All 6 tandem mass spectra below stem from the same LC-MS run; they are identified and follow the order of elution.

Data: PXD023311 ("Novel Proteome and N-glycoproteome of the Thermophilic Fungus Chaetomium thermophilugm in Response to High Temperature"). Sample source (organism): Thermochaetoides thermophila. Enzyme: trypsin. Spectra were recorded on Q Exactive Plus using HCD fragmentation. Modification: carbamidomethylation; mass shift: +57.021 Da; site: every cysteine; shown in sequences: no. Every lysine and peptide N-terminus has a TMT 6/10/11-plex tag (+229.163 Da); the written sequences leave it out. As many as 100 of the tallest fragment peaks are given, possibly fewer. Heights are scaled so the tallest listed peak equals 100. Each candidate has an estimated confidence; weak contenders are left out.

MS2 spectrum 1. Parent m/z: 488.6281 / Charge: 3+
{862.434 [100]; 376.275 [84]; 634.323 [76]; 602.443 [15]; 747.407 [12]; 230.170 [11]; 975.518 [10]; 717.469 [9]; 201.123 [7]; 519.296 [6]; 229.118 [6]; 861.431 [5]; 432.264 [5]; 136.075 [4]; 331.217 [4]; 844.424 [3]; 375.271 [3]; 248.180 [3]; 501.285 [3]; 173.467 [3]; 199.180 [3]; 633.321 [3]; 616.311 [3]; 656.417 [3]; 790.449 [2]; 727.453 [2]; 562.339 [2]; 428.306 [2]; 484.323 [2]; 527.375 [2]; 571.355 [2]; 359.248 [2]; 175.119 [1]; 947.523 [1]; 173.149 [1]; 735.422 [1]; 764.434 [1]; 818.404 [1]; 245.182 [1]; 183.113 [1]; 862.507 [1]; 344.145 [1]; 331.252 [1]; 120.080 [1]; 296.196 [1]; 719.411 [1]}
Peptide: TTSDLDLLK, 0.99
Mods: only the fixed ones; Molecular formula: C59[13C]8H116N12[15N]2O21; Mass error: -1.6 ppm
Peaks accounted for: 201.123 -> internal DL-CO | 229.118 -> internal DL | 230.170 -> intact tag | 245.182 -> y2^2+ | 331.217 -> b1 | 344.145 -> internal DLD | 359.248 -> y1-NH3 | 376.275 -> y1 | 432.264 -> b2 | 501.285 -> b3-H2O | 519.296 -> b3 | 602.443 -> y3 | 616.311 -> b4-H2O | 634.323 -> b4 | 717.469 -> y4 | 719.411 -> a5 | 747.407 -> b5 | 844.424 -> b6-H2O | 862.434 -> b6 | 947.523 -> a7 | 975.518 -> b7

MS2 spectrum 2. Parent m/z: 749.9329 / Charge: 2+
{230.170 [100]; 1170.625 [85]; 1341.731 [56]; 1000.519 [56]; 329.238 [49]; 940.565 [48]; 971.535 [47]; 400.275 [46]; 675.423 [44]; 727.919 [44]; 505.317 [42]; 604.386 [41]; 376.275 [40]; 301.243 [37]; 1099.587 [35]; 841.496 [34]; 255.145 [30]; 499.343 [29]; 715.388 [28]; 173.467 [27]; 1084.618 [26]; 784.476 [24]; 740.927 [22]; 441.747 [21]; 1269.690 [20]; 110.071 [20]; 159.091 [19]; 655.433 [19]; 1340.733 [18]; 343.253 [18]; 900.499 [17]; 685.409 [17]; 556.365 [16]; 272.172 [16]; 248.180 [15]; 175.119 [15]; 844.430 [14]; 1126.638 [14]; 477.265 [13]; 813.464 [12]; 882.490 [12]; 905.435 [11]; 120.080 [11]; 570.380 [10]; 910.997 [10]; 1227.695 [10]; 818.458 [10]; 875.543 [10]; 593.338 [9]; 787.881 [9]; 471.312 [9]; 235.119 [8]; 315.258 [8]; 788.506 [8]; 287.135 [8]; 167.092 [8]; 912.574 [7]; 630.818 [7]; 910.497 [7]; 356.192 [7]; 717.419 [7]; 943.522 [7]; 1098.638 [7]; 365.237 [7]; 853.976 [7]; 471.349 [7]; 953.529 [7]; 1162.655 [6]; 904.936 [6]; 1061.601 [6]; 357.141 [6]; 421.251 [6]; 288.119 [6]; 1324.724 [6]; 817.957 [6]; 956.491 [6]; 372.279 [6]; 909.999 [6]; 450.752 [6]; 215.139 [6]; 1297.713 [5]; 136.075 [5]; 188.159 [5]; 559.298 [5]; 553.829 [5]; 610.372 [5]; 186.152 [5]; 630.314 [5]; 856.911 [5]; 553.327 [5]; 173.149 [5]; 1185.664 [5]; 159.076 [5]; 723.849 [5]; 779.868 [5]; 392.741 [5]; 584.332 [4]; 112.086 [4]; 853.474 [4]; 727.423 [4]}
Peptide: VAVGVEGVWTPR, 0.99
Mods: only the fixed ones; Molecular formula: C66[13C]4H112N17[15N]O18; Mass error: +0.4 ppm
Peaks accounted for: 112.086 -> immonium R-NH3 | 159.091 -> immonium W | 175.119 -> y1 | 230.170 -> intact tag | 255.145 -> y2-NH3 | 272.172 -> y2 | 301.243 -> a1 | 329.238 -> b1 | 356.192 -> y3-NH3 | 372.279 -> a2 | 400.275 -> b2 | 471.349 -> a3 | 499.343 -> b3 | 556.365 -> b4 | 559.298 -> y4 | 655.433 -> b5 | 715.388 -> y6 | 740.927 -> precursor-H2O^2+ | 784.476 -> b6 | 841.496 -> b7 | 844.430 -> y7 | 912.574 -> a8 | 940.565 -> b8 | 1000.519 -> y9 | 1099.587 -> y10 | 1126.638 -> b9 | 1170.625 -> y11 | 1227.695 -> b10

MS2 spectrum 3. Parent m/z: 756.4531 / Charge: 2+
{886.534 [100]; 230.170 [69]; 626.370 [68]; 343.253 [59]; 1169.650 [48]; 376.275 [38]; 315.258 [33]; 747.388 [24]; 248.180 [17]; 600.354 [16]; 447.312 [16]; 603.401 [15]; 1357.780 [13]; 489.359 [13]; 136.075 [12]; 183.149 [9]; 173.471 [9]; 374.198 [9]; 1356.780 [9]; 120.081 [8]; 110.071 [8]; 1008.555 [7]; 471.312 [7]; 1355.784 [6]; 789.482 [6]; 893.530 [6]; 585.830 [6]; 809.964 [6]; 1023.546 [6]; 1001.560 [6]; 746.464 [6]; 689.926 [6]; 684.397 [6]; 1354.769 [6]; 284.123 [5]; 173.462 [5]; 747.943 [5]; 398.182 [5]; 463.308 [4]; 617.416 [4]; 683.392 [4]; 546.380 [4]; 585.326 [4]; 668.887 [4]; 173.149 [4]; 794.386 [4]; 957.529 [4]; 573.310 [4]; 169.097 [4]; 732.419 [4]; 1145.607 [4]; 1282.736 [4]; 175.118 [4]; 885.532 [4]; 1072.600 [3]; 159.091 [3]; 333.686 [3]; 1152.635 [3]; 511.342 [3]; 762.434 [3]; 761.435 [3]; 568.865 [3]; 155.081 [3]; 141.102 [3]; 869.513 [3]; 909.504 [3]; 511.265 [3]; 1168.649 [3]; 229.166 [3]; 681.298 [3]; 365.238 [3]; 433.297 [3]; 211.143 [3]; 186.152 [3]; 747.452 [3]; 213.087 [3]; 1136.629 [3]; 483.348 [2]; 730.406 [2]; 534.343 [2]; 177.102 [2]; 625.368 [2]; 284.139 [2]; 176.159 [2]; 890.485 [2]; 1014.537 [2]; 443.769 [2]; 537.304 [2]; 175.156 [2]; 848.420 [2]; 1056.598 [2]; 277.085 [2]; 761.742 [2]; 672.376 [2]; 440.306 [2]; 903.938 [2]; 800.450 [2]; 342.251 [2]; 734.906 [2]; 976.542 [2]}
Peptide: LPADPWNIK, 0.99
Mods: only the fixed ones; Molecular formula: C66[13C]8H116N14[15N]2O17; Mass error: +0.2 ppm
Peaks accounted for: 141.102 -> internal PA-CO | 159.091 -> immonium W | 169.097 -> internal PA | 213.087 -> internal DP | 230.170 -> intact tag | 284.123 -> internal PAD | 284.139 -> internal PW | 315.258 -> a1 | 343.253 -> b1 | 376.275 -> y1 | 398.182 -> internal PWN | 440.306 -> b2 | 443.769 -> y5^2+ | 483.348 -> a3 | 489.359 -> y2 | 511.265 -> internal PWNI | 511.342 -> b3 | 585.326 -> y8^2+ | 585.830 -> y8^2+ M+1 | 603.401 -> y3 | 626.370 -> b4 | 681.298 -> internal PADPWN | 747.452 -> precursor-H2O^2+ | 747.943 -> precursor-NH3^2+ | 789.482 -> y4 | 869.513 -> y5-NH3 | 886.534 -> y5 | 909.504 -> b6 | 1001.560 -> y6 | 1023.546 -> b7 | 1072.600 -> y7 | 1136.629 -> b8 | 1169.650 -> y8

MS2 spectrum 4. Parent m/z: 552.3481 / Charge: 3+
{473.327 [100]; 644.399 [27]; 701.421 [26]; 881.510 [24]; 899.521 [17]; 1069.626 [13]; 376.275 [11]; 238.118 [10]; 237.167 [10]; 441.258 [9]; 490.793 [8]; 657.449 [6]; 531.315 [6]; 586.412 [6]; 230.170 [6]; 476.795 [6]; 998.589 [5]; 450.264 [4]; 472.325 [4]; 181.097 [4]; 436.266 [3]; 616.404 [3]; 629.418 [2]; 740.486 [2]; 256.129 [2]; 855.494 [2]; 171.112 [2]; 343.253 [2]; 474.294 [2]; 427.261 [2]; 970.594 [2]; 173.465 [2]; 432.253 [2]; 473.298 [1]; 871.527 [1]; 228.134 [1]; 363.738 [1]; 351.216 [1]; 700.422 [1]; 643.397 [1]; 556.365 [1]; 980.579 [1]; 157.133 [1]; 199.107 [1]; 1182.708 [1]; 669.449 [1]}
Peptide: IMGIGPTVAIPK, 0.99
Mods: only the fixed ones; Molecular formula: C71[13C]8H137N15[15N]2O18S; Mass error: -2.0 ppm
Peaks accounted for: 171.112 -> internal GI | 181.097 -> internal PT-H2O | 199.107 -> internal PT | 228.134 -> internal GIG | 230.170 -> intact tag | 237.167 -> y2^2+ | 238.118 -> internal GPT-H2O | 256.129 -> internal GPT | 343.253 -> b1 | 376.275 -> y1 | 473.327 -> y2 | 474.294 -> b2 | 531.315 -> b3 | 586.412 -> y3 | 616.404 -> a4 | 644.399 -> b4 | 657.449 -> y4 | 701.421 -> b5 | 871.527 -> a7 | 881.510 -> b7-H2O | 899.521 -> b7 | 970.594 -> a8 | 980.579 -> b8-H2O | 998.589 -> b8 | 1069.626 -> b9 | 1182.708 -> b10

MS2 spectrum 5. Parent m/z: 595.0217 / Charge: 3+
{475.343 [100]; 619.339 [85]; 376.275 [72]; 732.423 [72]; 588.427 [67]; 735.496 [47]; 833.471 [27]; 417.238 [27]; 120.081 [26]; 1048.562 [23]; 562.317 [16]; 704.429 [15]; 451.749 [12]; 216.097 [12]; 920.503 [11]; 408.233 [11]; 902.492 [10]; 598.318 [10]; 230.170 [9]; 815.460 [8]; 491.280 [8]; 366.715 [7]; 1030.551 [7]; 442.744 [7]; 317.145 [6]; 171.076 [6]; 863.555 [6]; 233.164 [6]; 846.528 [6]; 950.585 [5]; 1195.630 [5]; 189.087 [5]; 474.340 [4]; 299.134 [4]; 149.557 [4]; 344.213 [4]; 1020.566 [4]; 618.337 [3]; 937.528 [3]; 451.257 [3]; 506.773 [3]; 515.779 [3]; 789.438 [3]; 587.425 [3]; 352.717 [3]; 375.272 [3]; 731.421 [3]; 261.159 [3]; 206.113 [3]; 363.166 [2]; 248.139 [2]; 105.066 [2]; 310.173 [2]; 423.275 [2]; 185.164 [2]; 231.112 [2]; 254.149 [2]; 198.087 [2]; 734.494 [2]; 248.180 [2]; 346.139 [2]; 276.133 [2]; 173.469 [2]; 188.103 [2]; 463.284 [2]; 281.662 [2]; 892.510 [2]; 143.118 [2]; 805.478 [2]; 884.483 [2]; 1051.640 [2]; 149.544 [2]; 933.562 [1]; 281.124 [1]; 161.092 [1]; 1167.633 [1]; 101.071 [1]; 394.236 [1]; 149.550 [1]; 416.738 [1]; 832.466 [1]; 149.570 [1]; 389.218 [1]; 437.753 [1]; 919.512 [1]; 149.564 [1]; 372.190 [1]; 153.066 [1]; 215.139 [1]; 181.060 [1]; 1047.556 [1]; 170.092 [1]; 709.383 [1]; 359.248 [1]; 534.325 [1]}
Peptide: NFAGITSQFLVK, 0.99
Mods: only the fixed ones; Molecular formula: C78[13C]8H137N17[15N]2O21; Mass error: -0.7 ppm
Peaks accounted for: 101.071 -> immonium Q | 120.081 -> immonium F | 161.092 -> internal TS-CO | 171.076 -> internal TS-H2O | 188.103 -> internal SQ-CO | 189.087 -> internal TS | 198.087 -> internal SQ-H2O | 215.139 -> internal IT | 216.097 -> internal SQ | 230.170 -> intact tag | 233.164 -> internal FL-CO | 248.139 -> internal QF-CO | 261.159 -> internal FL | 276.133 -> internal QF | 299.134 -> internal TSQ-H2O | 317.145 -> internal TSQ | 344.213 -> b1 | 359.248 -> y1-NH3 | 363.166 -> internal SQF | 376.275 -> y1 | 389.218 -> internal QFL | 463.284 -> a2 | 475.343 -> y2 | 491.280 -> b2 | 534.325 -> a3 | 562.317 -> b3 | 588.427 -> y3 | 619.339 -> b4 | 704.429 -> a5 | 732.423 -> b5 | 735.496 -> y4 | 805.478 -> a6 | 815.460 -> b6-H2O | 833.471 -> b6 | 846.528 -> y5-NH3 | 863.555 -> y5 | 892.510 -> a7 | 902.492 -> b7-H2O | 920.503 -> b7 | 933.562 -> y6-NH3 | 950.585 -> y6 | 1020.566 -> a8 | 1030.551 -> b8-H2O | 1048.562 -> b8 | 1051.640 -> y7 | 1167.633 -> a9 | 1195.630 -> b9

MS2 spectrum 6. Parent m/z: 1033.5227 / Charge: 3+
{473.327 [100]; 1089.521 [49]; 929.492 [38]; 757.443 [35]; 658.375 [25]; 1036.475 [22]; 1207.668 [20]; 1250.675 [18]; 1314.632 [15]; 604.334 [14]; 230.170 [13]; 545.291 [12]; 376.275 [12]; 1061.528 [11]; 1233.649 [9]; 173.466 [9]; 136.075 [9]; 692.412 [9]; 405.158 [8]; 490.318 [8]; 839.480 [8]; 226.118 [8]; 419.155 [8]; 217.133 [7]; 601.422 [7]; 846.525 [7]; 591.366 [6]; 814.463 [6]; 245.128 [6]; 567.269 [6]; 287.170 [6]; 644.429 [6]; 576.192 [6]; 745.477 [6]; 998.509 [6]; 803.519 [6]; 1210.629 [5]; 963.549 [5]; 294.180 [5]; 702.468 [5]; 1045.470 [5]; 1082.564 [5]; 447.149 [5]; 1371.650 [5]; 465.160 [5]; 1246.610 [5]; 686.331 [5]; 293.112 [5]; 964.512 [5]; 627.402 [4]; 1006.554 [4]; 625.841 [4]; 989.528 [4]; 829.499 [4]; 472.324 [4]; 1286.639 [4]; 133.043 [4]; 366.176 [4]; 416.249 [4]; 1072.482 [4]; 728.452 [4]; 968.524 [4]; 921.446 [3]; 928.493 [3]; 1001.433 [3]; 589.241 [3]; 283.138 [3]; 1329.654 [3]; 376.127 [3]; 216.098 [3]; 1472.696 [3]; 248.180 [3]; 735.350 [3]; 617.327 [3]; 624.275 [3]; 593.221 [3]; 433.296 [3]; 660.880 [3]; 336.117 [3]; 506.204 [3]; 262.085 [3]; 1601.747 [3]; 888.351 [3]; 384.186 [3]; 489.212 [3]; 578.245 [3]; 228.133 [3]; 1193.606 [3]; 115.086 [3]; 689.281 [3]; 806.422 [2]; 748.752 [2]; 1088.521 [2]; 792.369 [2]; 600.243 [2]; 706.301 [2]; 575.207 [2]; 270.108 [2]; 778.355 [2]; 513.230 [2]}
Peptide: NLFSDDDPITLGASNVQNEFTTGGK, 0.90
Mods: only the fixed ones; Molecular formula: C129[13C]8H214N32[15N]2O47; Mass error: -4.7 ppm
Peaks accounted for: 230.170 -> intact tag | 376.275 -> y1 | 433.296 -> y2 | 490.318 -> y3 | 591.366 -> y4 | 692.412 -> y5 | 806.422 -> b5 | 839.480 -> y6 | 921.446 -> b6 | 968.524 -> y7 | 1036.475 -> b7 | 1082.564 -> y8 | 1193.606 -> y9-NH3 | 1210.629 -> y9 | 1246.610 -> b9 | 1329.654 -> b10-H2O